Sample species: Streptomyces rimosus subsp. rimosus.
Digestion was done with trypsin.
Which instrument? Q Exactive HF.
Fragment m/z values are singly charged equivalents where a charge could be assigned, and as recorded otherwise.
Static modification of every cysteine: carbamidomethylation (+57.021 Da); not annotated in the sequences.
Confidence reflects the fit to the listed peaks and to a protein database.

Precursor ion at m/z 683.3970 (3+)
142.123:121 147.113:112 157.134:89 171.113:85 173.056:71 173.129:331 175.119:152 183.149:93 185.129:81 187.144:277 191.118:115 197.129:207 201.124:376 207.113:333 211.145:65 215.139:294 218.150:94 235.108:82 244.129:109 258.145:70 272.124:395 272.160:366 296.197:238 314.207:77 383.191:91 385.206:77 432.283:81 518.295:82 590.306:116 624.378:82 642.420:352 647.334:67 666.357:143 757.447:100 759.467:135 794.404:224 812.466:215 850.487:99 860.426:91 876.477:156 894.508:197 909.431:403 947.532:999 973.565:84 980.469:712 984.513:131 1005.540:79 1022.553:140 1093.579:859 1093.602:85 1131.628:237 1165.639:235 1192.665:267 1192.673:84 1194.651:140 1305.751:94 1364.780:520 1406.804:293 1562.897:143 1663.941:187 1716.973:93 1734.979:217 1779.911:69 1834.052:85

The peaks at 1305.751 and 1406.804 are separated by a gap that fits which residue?
Gap: 101.053 | Match: threonine (T) | Residue mass: 101.048

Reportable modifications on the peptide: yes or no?
Modifications to report: none.

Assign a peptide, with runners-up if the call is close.
LTVATGVTLVAQHDPITLAK
Reliability: firm, 99%

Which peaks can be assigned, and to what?
147.113 [y1], 187.144 [a2], 197.129 [b2-H2O], 201.124 [y2-NH3], 215.139 [b2], 218.150 [y2], 258.145 [internal TGV], 272.160 [internal TVA], 296.197 [b3-H2O], 314.207 [b3], 432.283 [y4], 624.378 [b7-H2O], 642.420 [y6], 757.447 [y7], 894.508 [y8], 1005.540 [y9-NH3], 1093.602 [y10], 1192.665 [y11], 1305.751 [y12], 1406.804 [y13], 1562.897 [y15], 1663.941 [y16], 1716.973 [y17-H2O], 1734.979 [y17], 1834.052 [y18]

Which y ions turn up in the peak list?
y1, y2, y4, y6, y7, y8, y10, y11, y12, y13, y15, y16, y17 and y18.

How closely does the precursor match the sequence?
Taking 683.3965 as the calculated m/z, the error equals +0.7 ppm.

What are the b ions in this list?
b2 and b3.

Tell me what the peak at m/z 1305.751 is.
Ion: y12. m/z: 1305.751. Corresponds to the last 12 residues (LVAQHDPITLAK), charge 1+.